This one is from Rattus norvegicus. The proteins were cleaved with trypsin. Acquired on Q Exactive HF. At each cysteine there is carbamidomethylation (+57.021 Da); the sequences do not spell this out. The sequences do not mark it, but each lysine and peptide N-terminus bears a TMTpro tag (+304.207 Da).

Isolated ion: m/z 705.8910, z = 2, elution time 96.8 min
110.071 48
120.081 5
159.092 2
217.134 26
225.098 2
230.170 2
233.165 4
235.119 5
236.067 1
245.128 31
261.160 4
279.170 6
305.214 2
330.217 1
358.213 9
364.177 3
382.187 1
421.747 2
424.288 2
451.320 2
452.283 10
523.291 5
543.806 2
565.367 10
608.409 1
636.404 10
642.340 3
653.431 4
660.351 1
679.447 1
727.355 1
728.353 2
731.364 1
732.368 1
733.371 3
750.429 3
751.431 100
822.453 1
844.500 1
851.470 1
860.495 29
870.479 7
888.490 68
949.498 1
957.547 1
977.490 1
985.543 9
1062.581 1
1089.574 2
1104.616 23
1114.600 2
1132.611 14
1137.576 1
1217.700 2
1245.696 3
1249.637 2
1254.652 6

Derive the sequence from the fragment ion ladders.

Charge 2+ and m/z 705.8910 put the neutral mass of the precursor at 1409.767 Da.

y-ion ladder, read starting at the C-terminus, from H2O plus a proton (19.018):
y2 279.170: +260.152 = a gap that may be F + L/I (this step gives no order)
y4 523.291: +244.121 = a gap that may be F + P, or L/I + M (this step gives no order)
y5 660.351: +137.060 = H
From the last y ion up to MH+: 750.42 = a gap, not read here

b ladder as read from the N-terminus, with a proton (1.007) as the base:
b1 452.283: +451.276 = F with the terminal +304.21
b2 565.367: +113.084 = L/I
b3 636.404: +71.037 = A
b4 751.431: +115.027 = D
b5 888.490: +137.059 = H
b6 985.543: +97.053 = P
b7 1132.611: +147.068 = F
b8 1245.696: +113.085 = L/I
Delta (MH+ - H2O - last b): 147.07 = F

Result: FLADHPFLF, 1409.767 Da (calculated). Telling L from I takes more than these masses.

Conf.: 99%
Interpreted peaks: 751.431 = b4 | 888.490 = b5 | 110.071 = imm H | 245.128 = int PF | 860.495 = a5 | 217.134 = int PF-CO | 1104.616 = a7 | 1132.611 = b7 | 636.404 = b3 | 452.283 = b1 | 565.367 = b2 | 358.213 = int PFL | 985.543 = b6 | 870.479 = b5-H2O | 279.170 = y2 | 523.291 = y4 | 120.081 = imm F | 235.119 = int HP | 261.160 = y2-H2O | 1245.696 = b8 | 305.214 = whole tag | 1217.700 = a8 | 424.288 = a1 | 1114.600 = b7-H2O | 382.187 = int HPF | 660.351 = y5 | 957.547 = a6 | 608.409 = a3